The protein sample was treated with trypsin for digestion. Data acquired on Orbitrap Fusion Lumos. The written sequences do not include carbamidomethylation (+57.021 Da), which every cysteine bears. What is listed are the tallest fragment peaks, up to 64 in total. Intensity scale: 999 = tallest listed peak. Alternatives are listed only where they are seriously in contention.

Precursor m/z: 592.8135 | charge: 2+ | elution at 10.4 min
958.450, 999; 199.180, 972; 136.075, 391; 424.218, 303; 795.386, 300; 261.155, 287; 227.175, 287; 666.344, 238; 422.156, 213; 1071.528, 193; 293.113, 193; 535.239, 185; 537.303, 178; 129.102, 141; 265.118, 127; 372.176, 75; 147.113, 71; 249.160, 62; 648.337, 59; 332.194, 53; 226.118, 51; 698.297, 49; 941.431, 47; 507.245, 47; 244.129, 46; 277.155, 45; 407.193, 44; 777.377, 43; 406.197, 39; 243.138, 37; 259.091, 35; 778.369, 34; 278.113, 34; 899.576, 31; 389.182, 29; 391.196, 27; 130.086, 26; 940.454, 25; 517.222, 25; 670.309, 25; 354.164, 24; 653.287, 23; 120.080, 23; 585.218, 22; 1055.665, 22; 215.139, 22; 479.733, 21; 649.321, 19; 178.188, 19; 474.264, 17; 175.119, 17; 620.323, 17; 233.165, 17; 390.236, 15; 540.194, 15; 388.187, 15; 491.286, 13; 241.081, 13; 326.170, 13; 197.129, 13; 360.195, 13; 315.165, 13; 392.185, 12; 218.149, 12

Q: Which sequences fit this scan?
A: LLYEELYNK [0.99]

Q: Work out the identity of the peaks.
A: y1-H2O at 129.102; y1-NH3 at 130.086; imm Y at 136.075; y1 at 147.113; a2 at 199.180; b2 at 227.175; internal EE-H2O at 241.081; y2-NH3 at 244.129; internal LY-CO at 249.160; internal EE at 259.091; y2 at 261.155; internal YE-CO at 265.118; internal LY at 277.155; internal YN at 278.113; internal YE at 293.113; internal EEL-H2O at 354.164; internal EEL at 372.176; internal LYE-H2O at 388.187; b3 at 390.236; internal LYN at 391.196; internal LYE at 406.197; y3-NH3 at 407.193; internal YEE at 422.156; y3 at 424.218; y7^2+ at 479.733; internal LYEE at 535.239; y4 at 537.303; y5-H2O at 648.337; y5-NH3 at 649.321; y5 at 666.344; y6-H2O at 777.377; y6 at 795.386; y7-NH3 at 941.431; y7 at 958.450; y8 at 1071.528